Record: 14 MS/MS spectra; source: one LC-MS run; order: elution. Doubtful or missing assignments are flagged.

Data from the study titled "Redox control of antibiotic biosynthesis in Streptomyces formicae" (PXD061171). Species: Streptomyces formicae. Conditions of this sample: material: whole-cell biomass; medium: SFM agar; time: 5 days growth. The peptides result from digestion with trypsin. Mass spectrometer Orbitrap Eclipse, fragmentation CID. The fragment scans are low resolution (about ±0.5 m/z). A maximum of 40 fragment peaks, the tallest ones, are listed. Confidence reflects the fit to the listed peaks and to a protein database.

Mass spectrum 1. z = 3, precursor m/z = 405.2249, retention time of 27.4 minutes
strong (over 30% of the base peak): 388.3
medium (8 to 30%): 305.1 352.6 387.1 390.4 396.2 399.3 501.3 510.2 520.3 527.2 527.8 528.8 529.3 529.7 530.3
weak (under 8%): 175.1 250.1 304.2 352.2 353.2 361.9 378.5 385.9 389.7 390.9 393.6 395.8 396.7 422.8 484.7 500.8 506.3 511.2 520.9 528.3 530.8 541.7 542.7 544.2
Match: (+304.21)-RAGDTYAR (fairly confident, 90%)
Organism: Streptomyces formicae
Peak identities:
y1: 175.1
b4(2+): 352.6
p-H2O(3+): 399.3
y4: 510.2
y4 isotope: 511.2
b7(2+): 520.3

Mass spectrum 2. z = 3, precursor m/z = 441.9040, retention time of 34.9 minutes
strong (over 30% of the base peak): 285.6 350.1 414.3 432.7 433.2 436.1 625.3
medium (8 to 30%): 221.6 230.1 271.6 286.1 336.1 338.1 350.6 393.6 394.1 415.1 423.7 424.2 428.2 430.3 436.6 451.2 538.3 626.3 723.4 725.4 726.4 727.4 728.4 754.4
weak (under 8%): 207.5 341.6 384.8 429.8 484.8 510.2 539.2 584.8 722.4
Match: (+304.21)-HQESSLYR (confident, 99%)
Organism: Streptomyces formicae
Peak identities:
b1(2+): 221.6
b2(2+): 285.6
y2: 338.1
b3(2+): 350.1
b4-H2O(2+): 384.8
b4(2+): 393.6
a1: 414.3
b5-H2O(2+): 428.2
y7-H2O(2+): 432.7
y3-H2O: 433.2
p-H2O(3+): 436.1
y3: 451.2
b6-H2O(2+): 484.8
y4: 538.3
y4 isotope: 539.2
y5: 625.3
y5 isotope: 626.3
y6: 754.4

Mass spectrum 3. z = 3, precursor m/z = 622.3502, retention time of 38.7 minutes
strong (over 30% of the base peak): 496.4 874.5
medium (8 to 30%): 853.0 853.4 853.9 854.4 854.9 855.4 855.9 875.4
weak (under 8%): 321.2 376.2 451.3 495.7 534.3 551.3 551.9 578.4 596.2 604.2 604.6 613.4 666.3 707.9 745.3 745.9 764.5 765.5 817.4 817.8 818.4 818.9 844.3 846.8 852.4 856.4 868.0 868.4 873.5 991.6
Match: (+304.21)-ASAPQDARPSEK(+304.21) (fairly confident, 90%)
Organism: Streptomyces formicae
Peak identities:
b1: 376.2
y1: 451.3
y6(2+): 496.4
b3: 534.3
b8(2+): 551.3
b11(2+): 707.9
y11(2+): 745.3
y4: 764.5
y4 isotope: 765.5
b6: 874.5
b6 isotope: 875.4
y6: 991.6

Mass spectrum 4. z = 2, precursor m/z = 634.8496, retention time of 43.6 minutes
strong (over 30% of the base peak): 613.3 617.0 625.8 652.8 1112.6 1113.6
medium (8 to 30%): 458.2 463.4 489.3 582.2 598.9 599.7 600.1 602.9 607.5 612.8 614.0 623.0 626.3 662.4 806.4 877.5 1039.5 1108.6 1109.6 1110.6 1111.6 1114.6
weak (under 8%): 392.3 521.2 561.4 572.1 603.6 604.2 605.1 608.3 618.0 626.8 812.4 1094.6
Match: (+304.21)-SAPGNYTVR (confident, 98%)
Organism: Streptomyces formicae
Peak identities:
b1: 392.3
b2: 463.4
y4-NH3: 521.2
p-H2O(2+): 625.8
y5: 652.8
y7: 806.4
y8: 877.5
b8: 1094.6

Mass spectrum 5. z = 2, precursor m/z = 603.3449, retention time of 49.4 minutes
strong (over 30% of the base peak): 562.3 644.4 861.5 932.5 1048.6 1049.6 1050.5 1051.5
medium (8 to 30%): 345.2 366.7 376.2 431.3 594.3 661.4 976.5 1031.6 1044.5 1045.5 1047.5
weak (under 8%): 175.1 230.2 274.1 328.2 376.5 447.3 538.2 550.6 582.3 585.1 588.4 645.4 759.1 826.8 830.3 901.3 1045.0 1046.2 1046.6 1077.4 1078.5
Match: (+304.21)-AADVAEAVR (confident, 99%)
Organism: Streptomyces formicae
Peak identities:
y1: 175.1
y2: 274.1
y3-NH3: 328.2
y3: 345.2
b1: 376.2
b2: 447.3
b3: 562.3
p-H2O(2+): 594.3
y6: 644.4
y6 isotope: 645.4
b4: 661.4
y8: 830.3
b6: 861.5
b7: 932.5
b8: 1031.6

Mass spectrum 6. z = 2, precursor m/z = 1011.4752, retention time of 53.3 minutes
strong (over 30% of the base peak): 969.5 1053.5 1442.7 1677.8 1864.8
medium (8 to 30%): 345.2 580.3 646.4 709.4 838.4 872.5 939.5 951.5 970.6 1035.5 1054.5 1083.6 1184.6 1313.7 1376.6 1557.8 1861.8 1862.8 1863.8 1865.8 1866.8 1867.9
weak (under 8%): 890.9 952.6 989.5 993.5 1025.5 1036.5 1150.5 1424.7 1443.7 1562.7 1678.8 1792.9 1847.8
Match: (+304.21)-C(+57.02)DEETNPPESVDLGR (confident, 99%)
Organism: Streptomyces formicae
Peak identities:
y3: 345.2
b2: 580.3
y6: 646.4
b3: 709.4
b4: 838.4
y8: 872.5
b5: 939.5
y9-H2O: 951.5
y9: 969.5
y9 isotope: 970.6
a6: 1025.5
b6-H2O: 1035.5
b6: 1053.5
b6 isotope: 1054.5
y10: 1083.6
b7: 1150.5
y11: 1184.6
y12: 1313.7
b9: 1376.6
y13-H2O: 1424.7
y13: 1442.7
y13 isotope: 1443.7
y14: 1557.8
b11: 1562.7
b12: 1677.8
b12 isotope: 1678.8
b14: 1847.8

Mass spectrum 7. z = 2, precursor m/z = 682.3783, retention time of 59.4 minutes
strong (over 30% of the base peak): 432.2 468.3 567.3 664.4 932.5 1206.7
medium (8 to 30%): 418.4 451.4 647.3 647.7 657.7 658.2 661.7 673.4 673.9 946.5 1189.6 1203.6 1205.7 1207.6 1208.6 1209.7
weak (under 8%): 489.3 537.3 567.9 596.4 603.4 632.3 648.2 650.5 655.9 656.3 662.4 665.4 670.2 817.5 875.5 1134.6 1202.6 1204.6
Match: (+304.21)-LANLTDQER (confident, 99%)
Organism: Streptomyces formicae
Peak identities:
b1: 418.4
y3: 432.2
b2: 489.3
b3: 603.4
p-H2O(2+): 673.4
b5: 817.5
y7: 875.5
b6: 932.5
y8: 946.5
b8: 1189.6

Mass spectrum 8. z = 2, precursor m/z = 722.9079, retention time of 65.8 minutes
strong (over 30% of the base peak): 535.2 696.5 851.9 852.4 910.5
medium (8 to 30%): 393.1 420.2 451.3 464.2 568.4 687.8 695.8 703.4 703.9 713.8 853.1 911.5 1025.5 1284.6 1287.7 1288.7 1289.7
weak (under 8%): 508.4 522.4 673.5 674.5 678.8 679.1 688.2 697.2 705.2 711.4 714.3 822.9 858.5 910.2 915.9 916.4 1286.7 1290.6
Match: (+304.21)-DDPLLGQNLR (fairly confident, 90%)
Organism: Streptomyces formicae
Peak identities:
b1: 420.2
b2: 535.2
p-H2O(2+): 713.8
b5: 858.5
y8: 910.5
y8 isotope: 911.5
y9: 1025.5

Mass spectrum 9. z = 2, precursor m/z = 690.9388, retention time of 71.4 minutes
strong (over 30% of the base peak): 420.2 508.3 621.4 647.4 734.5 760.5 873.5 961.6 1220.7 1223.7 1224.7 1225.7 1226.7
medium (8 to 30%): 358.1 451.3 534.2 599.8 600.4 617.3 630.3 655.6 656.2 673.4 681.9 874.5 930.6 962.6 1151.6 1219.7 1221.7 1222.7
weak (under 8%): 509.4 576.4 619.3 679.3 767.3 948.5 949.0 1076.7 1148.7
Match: (+304.21)-DGGLLIGK(+304.21) (confident, 99%)
Organism: Streptomyces formicae
Peak identities:
b1: 420.2
y1: 451.3
y2: 508.3
y2 isotope: 509.4
b3: 534.2
a4: 619.3
y3: 621.4
b4: 647.4
p-H2O(2+): 681.9
y4: 734.5
b5: 760.5
b6: 873.5
b6 isotope: 874.5
b7: 930.6
y7: 961.6
y7 isotope: 962.6

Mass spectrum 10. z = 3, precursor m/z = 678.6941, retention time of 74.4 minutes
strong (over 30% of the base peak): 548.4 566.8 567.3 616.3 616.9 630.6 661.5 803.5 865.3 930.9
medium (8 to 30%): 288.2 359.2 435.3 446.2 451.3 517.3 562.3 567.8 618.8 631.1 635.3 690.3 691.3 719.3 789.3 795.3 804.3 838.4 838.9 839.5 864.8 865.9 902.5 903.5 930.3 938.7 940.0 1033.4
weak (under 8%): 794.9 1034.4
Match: (+304.21)-AGLNEDEVVLDESALR (fairly confident, 90%)
Organism: Streptomyces formicae
Peak identities:
y2: 288.2
y3: 359.2
y4: 446.2
b7(2+): 517.3
b8(2+): 567.3
b9(2+): 616.3
y6: 690.3
y6 isotope: 691.3
b12(2+): 794.9
y7: 803.5
y7 isotope: 804.3
b13(2+): 838.4
y8: 902.5
b15(2+): 930.9
b7: 1033.4
b7 isotope: 1034.4

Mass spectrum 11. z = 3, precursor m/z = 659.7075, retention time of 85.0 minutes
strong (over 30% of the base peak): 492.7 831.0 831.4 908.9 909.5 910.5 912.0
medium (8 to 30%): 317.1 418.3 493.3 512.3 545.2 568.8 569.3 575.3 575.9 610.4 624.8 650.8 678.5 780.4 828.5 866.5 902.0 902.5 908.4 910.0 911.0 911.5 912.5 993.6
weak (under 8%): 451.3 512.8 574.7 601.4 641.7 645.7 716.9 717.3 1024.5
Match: (+304.21)-LLFLSDRPGELDAAR (confident, 99%)
Organism: Streptomyces formicae
Peak identities:
y3: 317.1
b1: 418.3
y9(2+): 492.7
y5: 545.2
b7(2+): 575.3
y12(2+): 650.8
b3: 678.5
b10(2+): 716.9
y14(2+): 780.4
y8: 828.5
b12(2+): 831.0
b13(2+): 866.5
b14(2+): 902.0
b6: 993.6

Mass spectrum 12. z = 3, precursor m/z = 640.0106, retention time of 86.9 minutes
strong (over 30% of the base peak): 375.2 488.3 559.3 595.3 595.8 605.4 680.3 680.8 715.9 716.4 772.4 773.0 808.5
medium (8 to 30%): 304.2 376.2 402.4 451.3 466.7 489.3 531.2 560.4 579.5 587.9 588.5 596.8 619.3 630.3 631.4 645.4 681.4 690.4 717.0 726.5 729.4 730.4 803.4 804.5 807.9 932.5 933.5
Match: (+304.21)-GGEAALEQEVAALAER (confident, 99%)
Organism: Streptomyces formicae
Peak identities:
y2: 304.2
y3: 375.2
y3 isotope: 376.2
y4: 488.3
y4 isotope: 489.3
y5: 559.3
y5 isotope: 560.4
b9(2+): 595.3
b4: 619.3
y6: 630.3
b11(2+): 680.8
b5: 690.4
b12(2+): 715.9
y7: 729.4
y7 isotope: 730.4
b13(2+): 772.4
b6: 803.4
b14(2+): 807.9
b7: 932.5

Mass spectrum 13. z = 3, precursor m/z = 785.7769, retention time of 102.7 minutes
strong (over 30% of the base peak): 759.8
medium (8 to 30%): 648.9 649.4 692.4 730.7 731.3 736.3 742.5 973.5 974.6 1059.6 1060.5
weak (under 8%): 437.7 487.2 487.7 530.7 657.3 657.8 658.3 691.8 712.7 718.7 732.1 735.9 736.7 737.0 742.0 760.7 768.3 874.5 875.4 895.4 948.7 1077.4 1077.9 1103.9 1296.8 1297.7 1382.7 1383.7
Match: (+304.21)-LAQEAGVPLIPMALWGTQR (tentative, 60%)
Peak identities:
b10(2+): 648.9
y12(2+): 691.8
y6-H2O: 742.5
b6: 874.5
b6 isotope: 875.4
b7: 973.5
b7 isotope: 974.6
y9: 1059.6
y9 isotope: 1060.5
b10: 1296.8
y12: 1382.7

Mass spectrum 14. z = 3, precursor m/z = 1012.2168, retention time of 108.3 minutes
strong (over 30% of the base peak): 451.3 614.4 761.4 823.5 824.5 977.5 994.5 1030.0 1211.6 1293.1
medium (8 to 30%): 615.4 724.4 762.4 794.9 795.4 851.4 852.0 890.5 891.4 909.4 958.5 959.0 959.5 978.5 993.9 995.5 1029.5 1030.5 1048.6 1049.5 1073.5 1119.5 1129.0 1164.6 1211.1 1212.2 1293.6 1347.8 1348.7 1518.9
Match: (+304.21)-QAGYVPGEQIGLALDVAASEFYK(+304.21) (fairly confident, 90%)
Organism: Streptomyces formicae
Peak identities:
y1: 451.3
y2: 614.4
y2 isotope: 615.4
b4: 724.4
y3: 761.4
y3 isotope: 762.4
b13(2+): 794.9
b5: 823.5
b5 isotope: 824.5
b14(2+): 851.4
y4: 890.5
b15(2+): 909.4
b16(2+): 959.0
b7-H2O or y5-H2O: 959.5
y5 or b7: 977.5
b17(2+): 994.5
y16(2+) or b18(2+): 1029.5
y6-H2O: 1030.5
y6: 1048.6
y6 isotope: 1049.5
b19(2+): 1073.5
y7: 1119.5
b20-H2O(2+) or b20-NH3(2+): 1129.0
b21(2+): 1211.6
b22(2+): 1293.1
b10: 1347.8
b10 isotope: 1348.7